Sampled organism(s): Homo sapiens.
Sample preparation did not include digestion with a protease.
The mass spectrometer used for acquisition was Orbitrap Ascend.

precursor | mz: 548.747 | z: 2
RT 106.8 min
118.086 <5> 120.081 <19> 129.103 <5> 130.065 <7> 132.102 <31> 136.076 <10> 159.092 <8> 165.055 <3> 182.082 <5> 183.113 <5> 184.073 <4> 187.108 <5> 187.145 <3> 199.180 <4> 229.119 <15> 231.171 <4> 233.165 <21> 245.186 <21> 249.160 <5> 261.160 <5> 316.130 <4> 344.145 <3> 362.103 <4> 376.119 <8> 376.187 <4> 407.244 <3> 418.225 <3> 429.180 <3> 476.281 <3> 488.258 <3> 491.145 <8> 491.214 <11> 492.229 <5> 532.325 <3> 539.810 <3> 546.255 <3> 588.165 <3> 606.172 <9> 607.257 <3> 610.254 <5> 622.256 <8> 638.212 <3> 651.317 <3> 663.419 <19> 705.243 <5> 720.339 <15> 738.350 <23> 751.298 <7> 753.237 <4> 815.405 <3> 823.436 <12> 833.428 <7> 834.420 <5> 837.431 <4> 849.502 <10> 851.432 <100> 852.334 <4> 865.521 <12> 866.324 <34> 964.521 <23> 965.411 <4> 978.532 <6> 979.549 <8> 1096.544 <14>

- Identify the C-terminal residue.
  Leucine or isoleucine, written L/I.

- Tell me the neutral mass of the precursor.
  Result 1095.479 Da; calc: (m/z − 1.00728) × 2.

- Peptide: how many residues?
  The peptide is 9 residues long.

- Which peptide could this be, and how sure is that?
  FIDDMEDVL (confidence 99%)

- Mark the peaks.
  132.10 = y1 +L | 231.17 = y2 +V | 261.16 = b2 +FI | 376.19 = b3 +D | 491.21 = b4 +D | 622.26 = b5 +M | 751.30 = b6 +E | 866.32 = b7 +D | 233.17 = a2 | 344.15 = int IDD | 362.10 = int DDM | 376.12 = int DME | 491.15 = int DDME | 120.08 = imm. F

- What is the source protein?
  Collagen alpha-2(VI) chain (COL6A2, P12110), residues 797 to 805.

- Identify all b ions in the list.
  b2, b3, b4, b5, b6 and b7.

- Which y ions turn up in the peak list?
  y1 and y2.

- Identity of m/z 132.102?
  m/z 132.102 is identified as y1, representing the last residue (L), charge 1+.